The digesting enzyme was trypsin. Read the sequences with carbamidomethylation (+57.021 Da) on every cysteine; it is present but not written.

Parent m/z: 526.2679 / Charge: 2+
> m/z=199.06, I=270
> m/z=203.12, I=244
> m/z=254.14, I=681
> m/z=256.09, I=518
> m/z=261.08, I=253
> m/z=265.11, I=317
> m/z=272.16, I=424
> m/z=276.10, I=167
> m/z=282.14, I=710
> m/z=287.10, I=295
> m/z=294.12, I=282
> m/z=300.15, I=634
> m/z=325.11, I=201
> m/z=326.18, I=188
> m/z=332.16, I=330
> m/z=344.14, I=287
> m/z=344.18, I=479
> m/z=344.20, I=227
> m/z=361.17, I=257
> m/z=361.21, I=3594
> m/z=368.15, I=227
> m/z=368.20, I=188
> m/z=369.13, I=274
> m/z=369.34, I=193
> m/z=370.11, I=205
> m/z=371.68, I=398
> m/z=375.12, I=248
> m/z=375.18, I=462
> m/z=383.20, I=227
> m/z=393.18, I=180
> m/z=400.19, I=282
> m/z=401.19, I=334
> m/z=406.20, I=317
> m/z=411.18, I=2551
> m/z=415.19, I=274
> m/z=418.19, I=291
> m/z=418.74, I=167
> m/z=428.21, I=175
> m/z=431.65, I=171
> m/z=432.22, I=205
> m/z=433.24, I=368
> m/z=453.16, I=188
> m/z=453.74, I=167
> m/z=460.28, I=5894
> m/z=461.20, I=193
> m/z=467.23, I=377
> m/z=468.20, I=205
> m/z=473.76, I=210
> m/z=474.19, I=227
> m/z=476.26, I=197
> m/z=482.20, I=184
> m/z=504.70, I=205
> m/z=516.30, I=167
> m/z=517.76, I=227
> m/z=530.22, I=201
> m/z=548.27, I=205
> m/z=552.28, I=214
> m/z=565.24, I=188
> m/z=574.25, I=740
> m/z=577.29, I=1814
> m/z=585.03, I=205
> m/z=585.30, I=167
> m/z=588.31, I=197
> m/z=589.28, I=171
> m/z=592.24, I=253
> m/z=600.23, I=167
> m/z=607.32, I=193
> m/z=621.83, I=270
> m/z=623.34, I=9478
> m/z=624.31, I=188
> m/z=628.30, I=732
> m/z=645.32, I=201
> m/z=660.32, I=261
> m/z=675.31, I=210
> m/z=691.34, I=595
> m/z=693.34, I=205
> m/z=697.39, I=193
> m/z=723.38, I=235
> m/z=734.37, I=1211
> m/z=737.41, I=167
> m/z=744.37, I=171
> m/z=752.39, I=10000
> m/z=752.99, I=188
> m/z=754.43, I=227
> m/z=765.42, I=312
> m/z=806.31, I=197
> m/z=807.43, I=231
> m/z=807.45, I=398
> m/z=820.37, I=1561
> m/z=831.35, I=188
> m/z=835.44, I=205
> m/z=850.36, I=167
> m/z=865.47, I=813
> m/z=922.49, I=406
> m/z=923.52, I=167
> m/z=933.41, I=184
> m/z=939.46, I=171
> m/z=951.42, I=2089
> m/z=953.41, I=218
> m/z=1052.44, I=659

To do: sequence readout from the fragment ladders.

The precursor, m/z 526.2679 with charge state 2+, has neutral mass 1050.521 Da.

Reading the y ions from the C-terminus, with water plus a proton (19.018) as the start:
y(n) 361.21: +342.19 = a gap that may be R + W (this step gives no order)
y(n) 460.28: +99.07 = V
y(n) 623.34: +163.06 = Y
y(n) 752.39: +129.05 = E
y(n) 865.47: +113.08 = L/I
y(n) 922.49: +57.02 = G
MH+ minus the last y ion: 129.04 = E

So far the sequence reads EGLEYV(342.19 Da), with masses in place of the unread parts. L = Leu or Ile.

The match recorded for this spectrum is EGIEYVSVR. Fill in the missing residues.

342.19: SVR, 342.202 by calculation
The peptide's calculated mass is 1050.535 Da.

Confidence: secure, 99%
Fragment matches: 361.21 -> y(3), 460.28 -> y(4), 623.34 -> y(5), 752.39 -> y(6), 865.47 -> y(7), 433.24 -> y(7)^2, 922.49 -> y(8), 300.15 -> b(3), 344.18 -> y(3)-NH3, 734.37 -> y(6)-H2O, 282.14 -> b(3)-H2O, 411.18 -> b(4)-H2O, 574.25 -> b(5)-H2O, 272.16 -> a(3), 517.76 -> precursor-NH3^2